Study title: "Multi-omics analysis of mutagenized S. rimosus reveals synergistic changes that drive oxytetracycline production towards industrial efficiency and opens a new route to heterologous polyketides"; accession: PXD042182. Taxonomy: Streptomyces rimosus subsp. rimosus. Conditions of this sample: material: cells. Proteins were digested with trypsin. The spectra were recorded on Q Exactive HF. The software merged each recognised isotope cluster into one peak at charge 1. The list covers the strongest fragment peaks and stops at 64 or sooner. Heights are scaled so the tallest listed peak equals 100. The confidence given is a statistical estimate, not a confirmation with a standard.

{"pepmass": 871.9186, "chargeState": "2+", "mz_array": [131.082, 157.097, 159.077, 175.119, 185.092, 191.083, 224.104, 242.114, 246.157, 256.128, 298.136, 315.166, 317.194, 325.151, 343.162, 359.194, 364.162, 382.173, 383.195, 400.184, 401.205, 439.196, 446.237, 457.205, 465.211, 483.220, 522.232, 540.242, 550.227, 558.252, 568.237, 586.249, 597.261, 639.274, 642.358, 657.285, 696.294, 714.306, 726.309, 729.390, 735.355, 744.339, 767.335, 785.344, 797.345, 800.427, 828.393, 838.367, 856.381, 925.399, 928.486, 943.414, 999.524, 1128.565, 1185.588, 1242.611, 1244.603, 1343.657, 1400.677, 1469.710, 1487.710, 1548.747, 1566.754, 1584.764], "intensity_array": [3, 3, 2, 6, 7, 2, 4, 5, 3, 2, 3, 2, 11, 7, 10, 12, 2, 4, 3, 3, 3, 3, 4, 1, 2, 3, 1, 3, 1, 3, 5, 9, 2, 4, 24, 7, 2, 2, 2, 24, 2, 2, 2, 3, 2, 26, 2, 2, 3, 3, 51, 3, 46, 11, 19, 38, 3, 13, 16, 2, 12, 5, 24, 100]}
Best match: SAPSGTGGEAGAASPVEAAR
Est. probability: 99%
Modifications: none
Molecular formula: C70H115N23O29
Matched intensity: 86%
Bond coverage: 16 of 19
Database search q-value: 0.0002
From protein: 2OG-Fe dioxygenase family protein (SRIMR7_09500, A0ABY3YYJ8)
Order not fixed by the main ion series: S1-A2, G11-A12, P15-V16
Matched peaks: 1584.76 (y18), 928.49 (y10), 999.52 (y11), 1242.61 (y14), 800.43 (y8), 1566.75 (y18-H2O), 642.36 (y6), 729.39 (y7), 1185.59 (y13), 1400.68 (y16), 1343.66 (y15), 1487.71 (y17), 1128.57 (y12), 317.19 (y3), 343.16 (b4), 185.09 (internal PS), 325.15 (b4-H2O), 175.12 (y1), 242.11 (internal PSG), 224.10 (internal PSG-H2O), 382.17 (b5-H2O), 446.24 (y4), 483.22 (b6-H2O), 540.24 (b7-H2O), 925.40 (b12-H2O), 400.18 (b5), 558.25 (b7), 157.10 (internal PS-CO), 943.41 (b12), 131.08 (a2), 246.16 (y2), 726.31 (b9-H2O), 1469.71 (y17-H2O), 159.08 (b2), 315.17 (a4), 256.13 (b3), 797.35 (b10-H2O), 735.36 (y17-H2O^2), 597.26 (b8-H2O), 457.21 (internal PSGTGG)